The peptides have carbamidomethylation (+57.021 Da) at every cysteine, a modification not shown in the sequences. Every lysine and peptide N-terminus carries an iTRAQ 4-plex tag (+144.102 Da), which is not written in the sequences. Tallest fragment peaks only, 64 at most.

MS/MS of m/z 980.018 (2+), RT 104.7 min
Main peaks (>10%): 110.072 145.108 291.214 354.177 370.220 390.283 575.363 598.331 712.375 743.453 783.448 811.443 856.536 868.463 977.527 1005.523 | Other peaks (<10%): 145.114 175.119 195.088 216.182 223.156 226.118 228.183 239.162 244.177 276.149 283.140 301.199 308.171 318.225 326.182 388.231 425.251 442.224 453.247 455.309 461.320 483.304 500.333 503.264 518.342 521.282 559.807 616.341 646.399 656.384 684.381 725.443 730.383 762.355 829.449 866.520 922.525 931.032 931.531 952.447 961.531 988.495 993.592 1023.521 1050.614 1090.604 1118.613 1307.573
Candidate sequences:
1. VGS(ph)LDNVGHLPAGGAVK	near certain, 99%
Cleavages seen: 12 of 16; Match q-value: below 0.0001; Protein match: Microtubule-associated protein 4 (Map4, P27546); Residues: 1044-1060; Taxon: Mus musculus; Precursor neutral mass: 1958.021 Da
Ion assignments: {"110.07": "H immonium", "145.11": "cleaved tag", "195.09": "internal-GH", "216.18": "a1", "226.12": "internal-PAG", "244.18": "b1", "283.14": "internal-PAGG", "291.21": "y1", "301.20": "b2", "308.17": "internal-GHL", "354.18": "internal-PAGGA", "370.22": "b3-H3PO4", "390.28": "y2", "453.25": "internal-PAGGAV", "461.32": "y3", "483.30": "b4-H3PO4", "500.33": "y4-H2O", "503.26": "b9-H3PO4++", "518.34": "y4", "559.81": "b10-H3PO4++", "575.36": "y5", "598.33": "b5-H3PO4", "646.40": "y6", "712.38": "b6-H3PO4", "743.45": "y7", "811.44": "b7-H3PO4", "856.54": "y8", "868.46": "b8-H3PO4", "931.03": "precursor-H3PO4++", "931.53": "precursor-H3PO4++ isotope", "993.59": "y9", "1005.52": "b9-H3PO4", "1050.61": "y10", "1118.61": "b10-H3PO4"}

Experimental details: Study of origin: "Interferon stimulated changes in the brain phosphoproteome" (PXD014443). The sample was prepared from Mus musculus. Experimental condition: material: primary astrocytes; extract: singly phosphorylated peptides; fraction: 2. The protease here was trypsin. The measurements were made on Q Exactive.